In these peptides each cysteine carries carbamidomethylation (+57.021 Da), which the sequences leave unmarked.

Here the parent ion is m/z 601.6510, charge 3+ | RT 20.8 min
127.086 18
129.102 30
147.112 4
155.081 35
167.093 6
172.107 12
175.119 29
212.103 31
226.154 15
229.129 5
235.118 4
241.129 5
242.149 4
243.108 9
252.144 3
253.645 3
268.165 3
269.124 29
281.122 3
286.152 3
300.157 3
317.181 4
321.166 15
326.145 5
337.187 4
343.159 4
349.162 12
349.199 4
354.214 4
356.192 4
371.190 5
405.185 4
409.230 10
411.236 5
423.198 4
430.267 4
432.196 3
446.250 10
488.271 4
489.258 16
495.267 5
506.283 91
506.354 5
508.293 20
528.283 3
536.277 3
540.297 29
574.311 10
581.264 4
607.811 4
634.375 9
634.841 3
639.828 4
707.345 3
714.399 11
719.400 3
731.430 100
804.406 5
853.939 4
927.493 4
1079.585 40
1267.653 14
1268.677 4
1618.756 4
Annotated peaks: 127.086 [a2]; 155.081 [b2]; 175.119 [y1]; 212.103 [b3]; 226.154 [int. PK]; 235.118 [int. HP]; 241.129 [a4]; 253.645 [y4 2+]; 268.165 [int. PGL]; 269.124 [b4]; 343.159 [int. STPG]; 349.162 [int. PGGH]; 405.185 [b6-H2O]; 409.230 [y3]; 423.198 [b6]; 488.271 [y4-H2O]; 489.258 [y4-NH3]; 506.283 [y4]; 536.277 [b7]; 540.297 [y10 2+]; 574.311 [int. PGGHPK]; 634.375 [y5]; 714.399 [y6-NH3]; 731.430 [y6]; 1079.585 [y10]; 1267.653 [y12]
Assignment: PGGGPGLSTPGGHPKPPHR 99%
PTMs: none
Molecular formula: C79H123N27O22
Calculated mass: 1801.9336 Da
Error: -1.3 ppm
Matched intensity: 70%
Source protein: Splicing factor, proline- and glutamine-rich (SFPQ, P23246)
Observed mass: 1801.931 Da

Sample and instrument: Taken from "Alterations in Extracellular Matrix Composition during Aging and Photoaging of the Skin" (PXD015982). The sample comes from Homo sapiens. The sample: material: skin, inner arm (sun-protected). Digestion: trypsin. The peptides were measured on LTQ Orbitrap Velos.